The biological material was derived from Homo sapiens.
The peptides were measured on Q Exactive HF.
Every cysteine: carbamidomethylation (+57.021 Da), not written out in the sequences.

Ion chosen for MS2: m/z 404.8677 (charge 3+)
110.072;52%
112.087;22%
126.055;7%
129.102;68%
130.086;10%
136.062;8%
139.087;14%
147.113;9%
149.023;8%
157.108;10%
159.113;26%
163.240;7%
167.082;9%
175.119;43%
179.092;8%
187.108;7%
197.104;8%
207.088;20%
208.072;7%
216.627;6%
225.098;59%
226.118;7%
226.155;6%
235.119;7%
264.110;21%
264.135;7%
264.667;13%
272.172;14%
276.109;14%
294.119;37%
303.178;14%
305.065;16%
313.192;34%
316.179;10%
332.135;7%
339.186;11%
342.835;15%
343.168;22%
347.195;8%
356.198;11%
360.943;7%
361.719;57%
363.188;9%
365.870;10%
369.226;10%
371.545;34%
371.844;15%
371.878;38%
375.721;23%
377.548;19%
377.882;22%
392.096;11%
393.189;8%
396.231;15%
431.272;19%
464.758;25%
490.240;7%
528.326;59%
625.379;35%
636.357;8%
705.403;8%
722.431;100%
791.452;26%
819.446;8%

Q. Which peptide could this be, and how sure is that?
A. VSHS(+79.97)PPPKQR
Confidence: 0.99

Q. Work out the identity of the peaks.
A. y1 = 175.119, y2 = 303.178, y3 = 431.272, y4 = 528.326, y4(2+) = 264.667, y5 = 625.379, y5(2+) = 313.192, y6 = 722.431, y6(2+) = 361.719, y8(3+) = 342.835, y9(3+) = 371.844, b2 = 187.108, y1-H2O = 157.108, y6-NH3 = 705.403, y7-H3PO4 = 791.452, y7-H3PO4(2+) = 396.231, y8-H3PO4(2+) = 464.758, b4-H3PO4 = 393.189, b5-H3PO4 = 490.240, a2 = 159.113, int. SH-CO = 197.104, int. SH-H2O = 207.088, int. SH = 225.098, int. PK = 226.155, int. HS(+79.97) = 305.065, int. SHS(+79.97) = 392.096, immonium H = 110.072, immonium R-NH3 = 112.087